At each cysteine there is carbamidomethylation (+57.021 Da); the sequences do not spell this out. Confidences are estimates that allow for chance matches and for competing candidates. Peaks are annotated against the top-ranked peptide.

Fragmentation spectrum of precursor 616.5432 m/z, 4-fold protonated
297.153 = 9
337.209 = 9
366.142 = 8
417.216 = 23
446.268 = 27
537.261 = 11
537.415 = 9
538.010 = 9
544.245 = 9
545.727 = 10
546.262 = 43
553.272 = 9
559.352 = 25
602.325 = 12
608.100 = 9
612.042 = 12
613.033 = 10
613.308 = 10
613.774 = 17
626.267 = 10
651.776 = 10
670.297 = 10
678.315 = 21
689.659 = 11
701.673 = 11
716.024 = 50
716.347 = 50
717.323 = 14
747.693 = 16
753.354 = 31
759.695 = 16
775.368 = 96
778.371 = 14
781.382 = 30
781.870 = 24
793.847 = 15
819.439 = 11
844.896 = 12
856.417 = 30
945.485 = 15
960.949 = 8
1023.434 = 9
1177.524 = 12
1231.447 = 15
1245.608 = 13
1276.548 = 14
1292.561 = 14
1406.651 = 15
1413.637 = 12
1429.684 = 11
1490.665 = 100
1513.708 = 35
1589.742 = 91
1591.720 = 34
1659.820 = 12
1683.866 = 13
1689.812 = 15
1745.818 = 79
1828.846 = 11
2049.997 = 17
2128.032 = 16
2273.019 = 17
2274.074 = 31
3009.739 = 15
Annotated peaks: none made
Proposed peptides: no peptide assigned

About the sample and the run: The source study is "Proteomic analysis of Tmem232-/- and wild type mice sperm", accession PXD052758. The sample is from Mus musculus. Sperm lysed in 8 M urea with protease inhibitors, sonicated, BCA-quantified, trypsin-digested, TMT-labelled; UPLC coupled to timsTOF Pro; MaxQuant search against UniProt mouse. Experimental condition: material: sperm from caudal epididymis; time: 8 weeks old; multiplexed genotypes: Tmem232 knockout and wild type. Enzyme used for proteolysis: trypsin. Data were collected on timsTOF Pro. Processing: isotope clusters collapsed and converted to charge 1; other peaks left as measured.